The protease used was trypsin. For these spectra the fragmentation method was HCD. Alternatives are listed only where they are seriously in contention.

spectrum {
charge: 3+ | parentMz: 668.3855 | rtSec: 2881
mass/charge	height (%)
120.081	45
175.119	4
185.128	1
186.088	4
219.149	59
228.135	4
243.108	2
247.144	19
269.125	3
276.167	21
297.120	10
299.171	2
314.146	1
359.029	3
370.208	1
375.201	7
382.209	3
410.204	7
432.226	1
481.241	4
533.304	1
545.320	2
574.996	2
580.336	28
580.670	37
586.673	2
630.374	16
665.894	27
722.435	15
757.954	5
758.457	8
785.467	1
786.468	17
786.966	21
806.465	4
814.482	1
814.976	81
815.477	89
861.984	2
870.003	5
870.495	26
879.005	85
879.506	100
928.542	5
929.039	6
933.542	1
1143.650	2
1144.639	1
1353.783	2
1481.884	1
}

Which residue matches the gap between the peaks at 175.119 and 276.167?
It works out to 101.048, which fits threonine (T) (residue mass 101.048).

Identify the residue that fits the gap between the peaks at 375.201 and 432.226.
The match is glycine (G): gap 57.025, residue mass 57.021.

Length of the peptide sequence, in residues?
Its length is 19 residues.

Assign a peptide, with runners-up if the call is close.
  FVQGGALAVASSLLRKETR (99%)

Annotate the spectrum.
y17 2+ isotope at 879.506, y16 2+ isotope at 815.477, y17 2+ at 879.005, y16 2+ at 814.976, a2 at 219.149, imm(F) at 120.081, y12 2+ at 665.894, y17-NH3 2+ at 870.495, y2 at 276.167, y15 2+ isotope at 786.966, b2 at 247.144, y15 2+ at 786.468, y11 2+ at 630.374, y13 2+ at 722.435, y14 2+ isotope at 758.457, b3 at 375.201, y18 2+ isotope at 929.039, y14 2+ at 757.954, y18 2+ at 928.542, y17-H2O 2+ at 870.003, y1 at 175.119, y16-NH3 2+ at 806.465, QG internal at 186.088, VQ internal at 228.135, y9 2+ at 545.320, QGG internal at 243.108, y10-NH3 at 1143.650, GGAL internal at 299.171, QGGA internal at 314.146, AL internal at 185.128, y4 at 533.304, b4 at 432.226, y6-NH3 at 785.467